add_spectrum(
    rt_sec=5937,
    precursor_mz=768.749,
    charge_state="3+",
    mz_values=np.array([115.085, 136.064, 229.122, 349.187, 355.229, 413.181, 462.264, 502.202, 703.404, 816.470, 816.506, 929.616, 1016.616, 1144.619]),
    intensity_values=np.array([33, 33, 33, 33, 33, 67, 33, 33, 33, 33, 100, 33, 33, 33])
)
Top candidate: NSQTVLDSEVSQSLIQLLSSR (highly likely, 90%)
Mods: none; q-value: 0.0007; From protein: Phosphodiesterase (CHLRE_07g342350v5, A0A2K3DKM3); Organism: Chlamydomonas reinhardtii
Ions assigned: y3 (349.19) | y4 (462.26) | y6 (703.40) | y7 (816.51) | y9 (1016.62) | b4-H2O (413.18) | int LD (229.12)

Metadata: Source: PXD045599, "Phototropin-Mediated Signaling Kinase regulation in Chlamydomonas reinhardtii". Taxonomy: Chlamydomonas reinhardtii. Cleaved with trypsin. These spectra were measured on TripleTOF 5600.